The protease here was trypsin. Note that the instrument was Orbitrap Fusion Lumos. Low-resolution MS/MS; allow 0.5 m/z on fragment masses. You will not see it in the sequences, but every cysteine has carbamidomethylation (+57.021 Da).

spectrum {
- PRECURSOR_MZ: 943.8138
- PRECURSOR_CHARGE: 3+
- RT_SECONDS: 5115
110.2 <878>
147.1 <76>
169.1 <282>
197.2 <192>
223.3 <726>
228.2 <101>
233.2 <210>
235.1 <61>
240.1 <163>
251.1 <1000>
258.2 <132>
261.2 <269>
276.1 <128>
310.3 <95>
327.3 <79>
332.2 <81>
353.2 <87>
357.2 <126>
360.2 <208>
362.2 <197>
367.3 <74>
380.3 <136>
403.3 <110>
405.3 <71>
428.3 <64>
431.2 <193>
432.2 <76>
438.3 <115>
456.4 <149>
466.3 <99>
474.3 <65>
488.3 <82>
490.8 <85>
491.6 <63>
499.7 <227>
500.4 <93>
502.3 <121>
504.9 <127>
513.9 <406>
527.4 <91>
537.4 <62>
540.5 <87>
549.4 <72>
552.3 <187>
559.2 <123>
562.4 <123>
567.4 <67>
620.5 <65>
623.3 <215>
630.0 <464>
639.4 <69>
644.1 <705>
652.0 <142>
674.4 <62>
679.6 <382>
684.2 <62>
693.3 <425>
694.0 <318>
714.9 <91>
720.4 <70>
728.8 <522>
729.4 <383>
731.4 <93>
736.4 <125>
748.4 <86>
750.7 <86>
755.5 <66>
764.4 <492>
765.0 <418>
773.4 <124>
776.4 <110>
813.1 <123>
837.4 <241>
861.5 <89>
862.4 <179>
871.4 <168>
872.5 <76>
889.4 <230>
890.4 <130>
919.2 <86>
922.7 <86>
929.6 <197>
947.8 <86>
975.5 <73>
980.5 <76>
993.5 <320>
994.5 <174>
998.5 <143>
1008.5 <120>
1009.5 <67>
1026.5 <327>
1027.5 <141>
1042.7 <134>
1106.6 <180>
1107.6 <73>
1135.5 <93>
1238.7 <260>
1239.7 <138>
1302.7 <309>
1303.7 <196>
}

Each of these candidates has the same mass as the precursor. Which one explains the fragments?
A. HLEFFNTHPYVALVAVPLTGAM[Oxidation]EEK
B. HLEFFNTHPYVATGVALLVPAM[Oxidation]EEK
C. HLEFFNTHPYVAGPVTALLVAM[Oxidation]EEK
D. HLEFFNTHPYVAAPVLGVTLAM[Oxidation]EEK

HLEFFNTHPYVAAPVLGVTLAM[Oxidation]EEK, labeled D. Count of matched b and y ions: 16 for A, 20 for B, 18 for C and 27 for D.

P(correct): 99%
What each peak is:
m/z 110.2: imm(H)
m/z 147.1: y1
m/z 223.3: a2
m/z 233.2: b2-H2O
m/z 251.1: b2
m/z 258.2: y2-H2O
m/z 276.1: y2
m/z 362.2: b3-H2O
m/z 380.3: b3
m/z 405.3: y3
m/z 513.9: b8^2+
m/z 527.4: b4
m/z 552.3: y4
m/z 562.4: b9^2+
m/z 623.3: y5
m/z 644.1: b10^2+
m/z 652.0: y12^2+
m/z 674.4: b5
m/z 693.3: b11^2+
m/z 728.8: b12^2+
m/z 736.4: y6
m/z 755.5: b13-H2O^2+
m/z 764.4: b13^2+
m/z 813.1: b14^2+
m/z 837.4: y7
m/z 862.4: b15^2+
m/z 871.4: b7-H2O
m/z 872.5: b7-H2O 13C
m/z 889.4: b7
m/z 890.4: b7 13C
m/z 919.2: b16^2+
m/z 947.8: b17^2+
m/z 975.5: y9-H2O
m/z 993.5: y9
m/z 994.5: y9 13C
m/z 998.5: a8
m/z 1008.5: b8-H2O
m/z 1026.5: b8
m/z 1027.5: b8 13C
m/z 1106.6: y10
m/z 1107.6: y10 13C
m/z 1302.7: y12
m/z 1303.7: y12 13C